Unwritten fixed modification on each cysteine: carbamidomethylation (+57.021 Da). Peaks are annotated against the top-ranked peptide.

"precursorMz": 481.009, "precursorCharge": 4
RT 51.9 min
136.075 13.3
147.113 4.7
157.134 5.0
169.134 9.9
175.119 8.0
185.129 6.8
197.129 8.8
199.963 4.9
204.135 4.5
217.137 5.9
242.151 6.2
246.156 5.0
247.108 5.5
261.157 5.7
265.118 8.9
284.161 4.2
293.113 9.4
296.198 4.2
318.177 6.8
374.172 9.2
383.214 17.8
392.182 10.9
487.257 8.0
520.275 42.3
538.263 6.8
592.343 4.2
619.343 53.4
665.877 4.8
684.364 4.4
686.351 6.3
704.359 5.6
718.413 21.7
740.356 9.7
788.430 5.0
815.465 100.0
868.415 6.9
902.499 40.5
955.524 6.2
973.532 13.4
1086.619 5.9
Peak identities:
mz,ion
815.465,y7
619.343,y5
520.275,y4
902.499,y8
718.413,y6
383.214,y3
973.532,y9
136.075,imm(Y)
392.182,b3
169.134,int(PV-CO)
293.113,b2
374.172,b3-H2O
265.118,a2
197.129,int(PV)
175.119,y1
487.257,b4-H2O
185.129,int(LA)
686.351,b6-H2O
242.151,int(IQ)
955.524,y9-H2O
1086.619,y10
704.359,b6
246.156,y2
157.134,int(LA-CO)
296.198,int(PVV)
284.161,int(SPV)
Peptide call: EYVIQAMLASPVVHHAR
Conf.: 0.99
Competing matches: nothing close
Mods: none; Chemical formula: C86H137N25O23S; Theoretical neutral mass: 1920.0040 Da; Cleavages seen: 13 of 16; Neutral mass: 1920.007 Da

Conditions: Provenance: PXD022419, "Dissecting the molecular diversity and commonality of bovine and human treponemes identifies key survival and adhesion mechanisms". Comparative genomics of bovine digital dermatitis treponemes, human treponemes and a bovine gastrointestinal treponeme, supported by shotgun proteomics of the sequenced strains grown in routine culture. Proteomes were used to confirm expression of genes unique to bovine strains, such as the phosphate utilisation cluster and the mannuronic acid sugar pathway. The sample: organism: Treponema phagedenis; material: cell pellet. Proteolytic enzyme: trypsin. Acquisition instrument: Q Exactive.